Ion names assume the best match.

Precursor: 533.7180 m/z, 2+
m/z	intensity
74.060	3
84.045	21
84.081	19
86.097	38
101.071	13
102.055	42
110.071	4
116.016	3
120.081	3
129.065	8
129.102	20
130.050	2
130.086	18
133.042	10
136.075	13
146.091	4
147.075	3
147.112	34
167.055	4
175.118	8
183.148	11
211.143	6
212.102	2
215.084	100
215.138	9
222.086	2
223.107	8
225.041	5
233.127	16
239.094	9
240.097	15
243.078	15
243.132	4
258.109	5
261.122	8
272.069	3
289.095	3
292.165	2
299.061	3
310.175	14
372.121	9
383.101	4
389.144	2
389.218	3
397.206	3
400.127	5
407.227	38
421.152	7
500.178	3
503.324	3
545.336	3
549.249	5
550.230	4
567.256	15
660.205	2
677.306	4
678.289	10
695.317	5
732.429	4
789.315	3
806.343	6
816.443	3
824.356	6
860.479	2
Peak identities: 84.045 = Imm-E-H2O | 84.081 = Imm-K-NH3 | 101.071 = Imm-Q | 102.055 = Imm-E | 116.016 = a1+ | 129.102 = y1-H2O+ | 130.086 = y1-NH3+ | 133.042 = Imm-C(cam) | 136.075 = Imm-Y | 147.112 = y1+ | 215.084 = a2+ | 233.127 = internal PY-CO | 240.097 = internal EQ-H2O | 243.078 = b2+ | 258.109 = internal EQ | 261.122 = internal PY | 289.095 = internal QC[Carbamidomethyl] | 292.165 = y2-H2O+ | 310.175 = y2+ | 372.121 = b3+ | 389.218 = y3-H2O+ | 407.227 = y3+ | 421.152 = internal C[Carbamidomethyl]PY | 500.178 = b4+ | 549.249 = y4-H2O+ | 550.230 = y4-NH3+ | 567.256 = y4+ | 660.205 = b5+ | 678.289 = y5-NH3+ | 695.317 = y5+ | 806.343 = y6-H2O+ | 824.356 = y6+
Proposed peptide: C[Pyro-carbamidomethyl]VEQC[Carbamidomethyl]PYK (75%); alternatively none of these (25%)

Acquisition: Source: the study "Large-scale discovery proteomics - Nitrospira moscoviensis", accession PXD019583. This sample is of Nitrospira moscoviensis origin. Sample details: run type: fraction series; strain: M-1; genome: NZ_CP011801.1; material: cells; medium: NOB mineral salts medium with nitrite; setting: membrane bioreactor, steady state; extract: soluble protein fraction, high pH reversed-phase fractionated; fraction: high pH fraction 3. Enzyme: trypsin. The mass spectrometer used for acquisition was Q Exactive.